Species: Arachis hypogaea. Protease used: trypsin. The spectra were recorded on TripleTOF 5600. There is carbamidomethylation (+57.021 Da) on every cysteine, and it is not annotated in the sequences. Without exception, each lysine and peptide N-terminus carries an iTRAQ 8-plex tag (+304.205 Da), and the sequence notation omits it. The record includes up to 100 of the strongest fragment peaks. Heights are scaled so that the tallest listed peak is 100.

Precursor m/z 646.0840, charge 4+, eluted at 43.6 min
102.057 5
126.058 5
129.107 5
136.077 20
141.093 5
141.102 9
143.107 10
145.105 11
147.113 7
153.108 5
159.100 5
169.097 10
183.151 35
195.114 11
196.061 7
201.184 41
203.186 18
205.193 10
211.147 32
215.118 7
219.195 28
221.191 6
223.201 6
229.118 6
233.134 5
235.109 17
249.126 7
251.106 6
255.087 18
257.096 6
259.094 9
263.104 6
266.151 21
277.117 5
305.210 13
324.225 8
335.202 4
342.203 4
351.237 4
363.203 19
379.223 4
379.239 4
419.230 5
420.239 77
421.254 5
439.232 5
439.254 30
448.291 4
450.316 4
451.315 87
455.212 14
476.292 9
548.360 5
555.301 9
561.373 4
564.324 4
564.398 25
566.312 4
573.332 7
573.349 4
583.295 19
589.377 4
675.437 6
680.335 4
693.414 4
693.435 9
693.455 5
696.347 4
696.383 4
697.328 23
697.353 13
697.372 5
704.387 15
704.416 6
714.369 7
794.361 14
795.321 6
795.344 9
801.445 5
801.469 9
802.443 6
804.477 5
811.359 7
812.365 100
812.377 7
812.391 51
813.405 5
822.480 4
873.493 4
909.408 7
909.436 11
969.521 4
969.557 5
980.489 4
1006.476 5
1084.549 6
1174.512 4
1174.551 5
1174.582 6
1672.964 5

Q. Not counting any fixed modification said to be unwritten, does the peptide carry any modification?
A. Negative.

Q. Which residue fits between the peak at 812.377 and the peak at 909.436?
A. The separation is 97.059, consistent with proline (P) at residue mass 97.053.

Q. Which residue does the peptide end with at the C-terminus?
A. Residue: lysine (K).

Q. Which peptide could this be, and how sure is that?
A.
* DYNDPPPAPLIDFEELK (confidence 0.99)

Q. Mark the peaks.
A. 136.077 imm. Y, 266.151 int(PPA), 305.210 tag ion, 342.203 int(LID), 363.203 int(PPPA), 420.239 b1, 439.254 int(PLID), 451.315 y1, 555.301 a2, 564.398 y2, 583.295 b2, 675.437 y3-H2O, 693.435 y3, 697.353 b3, 704.416 y9++, 794.361 b4-H2O, 795.344 b4-NH3, 804.477 y4-H2O, 812.377 b4, 822.480 y4, 909.436 b5, 969.557 y5, 1006.476 b6, 1174.582 b8, 1672.964 y12

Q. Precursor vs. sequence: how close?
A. Calculated m/z 646.0966 implies an error of -19.5 ppm.

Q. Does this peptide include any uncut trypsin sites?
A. No missed cleavages.

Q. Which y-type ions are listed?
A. y1, y2, y3, y4, y5, y9 and y12.

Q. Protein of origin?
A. Aquaporin (Ahy_A08g039306, A0A445BVX6), residues 20 to 36 (not unique: other genes encoding it, 1).